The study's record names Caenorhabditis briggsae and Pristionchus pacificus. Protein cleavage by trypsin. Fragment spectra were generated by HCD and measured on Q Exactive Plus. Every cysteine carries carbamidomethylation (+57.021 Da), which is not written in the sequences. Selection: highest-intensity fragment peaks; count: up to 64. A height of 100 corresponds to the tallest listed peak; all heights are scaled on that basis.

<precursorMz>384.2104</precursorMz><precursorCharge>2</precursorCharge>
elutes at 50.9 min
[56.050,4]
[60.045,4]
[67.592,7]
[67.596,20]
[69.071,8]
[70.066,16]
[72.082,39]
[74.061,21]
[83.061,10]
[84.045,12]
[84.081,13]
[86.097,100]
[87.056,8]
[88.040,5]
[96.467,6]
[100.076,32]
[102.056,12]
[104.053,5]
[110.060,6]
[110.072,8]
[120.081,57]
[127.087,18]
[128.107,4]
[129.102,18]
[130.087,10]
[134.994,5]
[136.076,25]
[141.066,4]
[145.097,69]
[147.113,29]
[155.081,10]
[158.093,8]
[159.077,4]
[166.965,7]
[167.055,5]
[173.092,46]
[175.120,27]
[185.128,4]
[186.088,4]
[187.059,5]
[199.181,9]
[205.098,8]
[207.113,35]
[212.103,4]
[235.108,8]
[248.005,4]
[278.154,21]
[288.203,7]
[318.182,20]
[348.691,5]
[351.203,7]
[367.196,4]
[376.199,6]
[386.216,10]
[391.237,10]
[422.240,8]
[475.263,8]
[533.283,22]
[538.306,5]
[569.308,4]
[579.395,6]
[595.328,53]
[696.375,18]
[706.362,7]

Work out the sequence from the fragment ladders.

The precursor's neutral mass is 766.406 Da, given m/z 384.2104 and charge 2+.

Reading from the C-terminal end, the y series starts at water plus a proton (19.018):
y1 147.113: +128.095 = K
y2 278.154: +131.041 = M
y3 391.237: +113.083 = L/I
y4 538.306: +147.069 = F
y5 595.328: +57.022 = G
y6 696.375: +101.047 = T
Mass difference, last y ion to MH+: 71.04 = A

matched_peptide = ATGFLMK; calculated_mass = 766.405 Da. Telling L from I takes more than these masses.

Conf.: firm, 99%
Peak annotations: 74.061 -> imm(T) | 84.081 -> imm(K-NH3) | 86.097 -> imm(L/I) | 104.053 -> imm(M) | 120.081 -> imm(F) | 129.102 -> y1-H2O | 130.087 -> y1-NH3 | 141.066 -> internal TG-H2O | 145.097 -> a2 | 147.113 -> y1 | 155.081 -> b2-H2O | 159.077 -> internal TG | 173.092 -> b2 | 205.098 -> internal GF | 212.103 -> b3-H2O | 278.154 -> y2 | 318.182 -> internal GFL | 348.691 -> y6^2 | 391.237 -> y3 | 538.306 -> y4 | 595.328 -> y5 | 696.375 -> y6